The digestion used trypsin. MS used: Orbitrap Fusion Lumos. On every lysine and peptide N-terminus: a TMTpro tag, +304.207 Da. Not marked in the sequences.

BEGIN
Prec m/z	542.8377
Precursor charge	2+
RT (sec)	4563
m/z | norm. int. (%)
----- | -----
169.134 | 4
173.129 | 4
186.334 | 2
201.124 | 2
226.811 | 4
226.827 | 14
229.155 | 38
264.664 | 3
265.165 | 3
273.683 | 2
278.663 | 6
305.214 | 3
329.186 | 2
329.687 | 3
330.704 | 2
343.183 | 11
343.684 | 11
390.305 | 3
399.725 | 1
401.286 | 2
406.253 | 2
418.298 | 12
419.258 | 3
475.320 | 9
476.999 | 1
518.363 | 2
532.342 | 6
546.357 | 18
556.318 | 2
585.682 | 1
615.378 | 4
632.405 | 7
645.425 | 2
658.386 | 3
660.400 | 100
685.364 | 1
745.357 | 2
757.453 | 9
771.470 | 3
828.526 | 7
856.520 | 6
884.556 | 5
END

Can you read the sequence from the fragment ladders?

The precursor's neutral mass is 1083.661 Da, given m/z 542.8377 and charge 2+.

b series from the N-terminal end, starting value H+ (1.007):
b1 418.298: +417.291 = L/I with the terminal +304.21
b2 475.320: +57.022 = G
b3 546.357: +71.037 = A
b4 660.400: +114.043 = N
b5 757.453: +97.053 = P
b6 856.520: +99.067 = V
From the end of the b ladder to the whole peptide (MH+, less water): 210.14 = a mass that would fit L/I + P

Together the steps give LGANPV[gap 210.14], with each open stretch written as its mass. Any L could be I.

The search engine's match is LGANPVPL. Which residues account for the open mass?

PL weighs 210.137, for the gap of 210.14.
Total: 1083.661 Da calculated, 1083.661 Da from the precursor.

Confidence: firm
Assignments: 229.155 -> y2; 418.298 -> b1; 475.320 -> b2; 546.357 -> b3; 660.400 -> b4; 757.453 -> b5; 856.520 -> b6; 390.305 -> a1; 518.363 -> a3; 632.405 -> a4; 828.526 -> a6; 305.214 -> tag ion